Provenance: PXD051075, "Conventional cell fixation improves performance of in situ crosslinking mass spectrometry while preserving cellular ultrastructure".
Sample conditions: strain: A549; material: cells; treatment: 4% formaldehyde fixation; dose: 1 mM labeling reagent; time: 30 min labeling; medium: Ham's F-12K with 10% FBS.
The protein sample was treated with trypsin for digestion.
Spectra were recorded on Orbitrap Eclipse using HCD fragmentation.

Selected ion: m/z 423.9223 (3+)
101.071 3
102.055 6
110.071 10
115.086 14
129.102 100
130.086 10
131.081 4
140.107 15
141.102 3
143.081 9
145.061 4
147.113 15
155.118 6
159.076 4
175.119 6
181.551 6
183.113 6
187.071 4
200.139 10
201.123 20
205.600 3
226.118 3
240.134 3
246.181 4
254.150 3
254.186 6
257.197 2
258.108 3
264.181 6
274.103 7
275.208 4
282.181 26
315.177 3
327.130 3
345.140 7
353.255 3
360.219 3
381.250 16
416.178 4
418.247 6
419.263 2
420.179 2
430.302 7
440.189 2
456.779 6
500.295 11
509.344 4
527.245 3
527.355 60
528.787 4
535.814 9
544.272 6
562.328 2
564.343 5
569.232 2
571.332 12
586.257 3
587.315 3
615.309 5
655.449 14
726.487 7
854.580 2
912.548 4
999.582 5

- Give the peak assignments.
    147.113 y1
  246.181 y2
  430.302 y3
  527.355 y4
  264.181 y4^2
  655.449 y5
  726.487 y6
  912.548 y8
  456.779 y8^2
  999.582 y9
  500.295 y9^2
  535.814 y10^2
  571.332 y11^2
  200.139 b2
  544.272 b6
  615.309 b7
  562.328 b11^2
  129.102 y1-H2O
  130.086 y1-NH3
  509.344 y4-H2O
  419.263 y7-H2O^2
  183.113 b2-NH3
  254.150 b3-NH3
  527.245 b6-NH3
  587.315 a7
  418.247 prec-NH3^3
  258.108 int GEA
  274.103 int SGE
  345.140 int ASGE
  381.250 int PK(+56.03)V
  102.055 immonium E

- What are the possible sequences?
  KAASGEAKPK(+56.03)VK (90%)